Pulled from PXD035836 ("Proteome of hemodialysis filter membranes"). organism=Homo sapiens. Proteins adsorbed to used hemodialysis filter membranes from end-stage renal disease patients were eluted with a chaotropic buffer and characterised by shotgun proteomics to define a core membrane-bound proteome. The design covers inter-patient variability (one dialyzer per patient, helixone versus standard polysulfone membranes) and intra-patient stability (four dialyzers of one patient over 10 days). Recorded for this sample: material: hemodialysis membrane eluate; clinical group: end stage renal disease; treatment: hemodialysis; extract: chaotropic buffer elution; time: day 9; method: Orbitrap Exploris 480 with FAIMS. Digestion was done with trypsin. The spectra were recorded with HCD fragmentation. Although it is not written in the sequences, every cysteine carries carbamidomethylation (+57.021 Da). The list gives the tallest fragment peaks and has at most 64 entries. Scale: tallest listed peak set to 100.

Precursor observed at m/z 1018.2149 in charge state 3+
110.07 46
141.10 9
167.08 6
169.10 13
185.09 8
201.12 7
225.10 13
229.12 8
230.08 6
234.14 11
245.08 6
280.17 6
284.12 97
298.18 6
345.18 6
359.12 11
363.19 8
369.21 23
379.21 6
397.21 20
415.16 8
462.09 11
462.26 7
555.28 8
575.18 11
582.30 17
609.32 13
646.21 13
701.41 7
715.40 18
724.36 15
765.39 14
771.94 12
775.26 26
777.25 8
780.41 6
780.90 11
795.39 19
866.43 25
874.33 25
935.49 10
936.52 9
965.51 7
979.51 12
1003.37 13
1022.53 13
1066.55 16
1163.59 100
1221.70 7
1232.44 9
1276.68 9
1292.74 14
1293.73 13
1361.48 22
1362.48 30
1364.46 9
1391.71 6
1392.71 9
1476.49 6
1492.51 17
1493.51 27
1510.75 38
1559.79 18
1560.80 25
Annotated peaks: none made
Peptide candidates: unassigned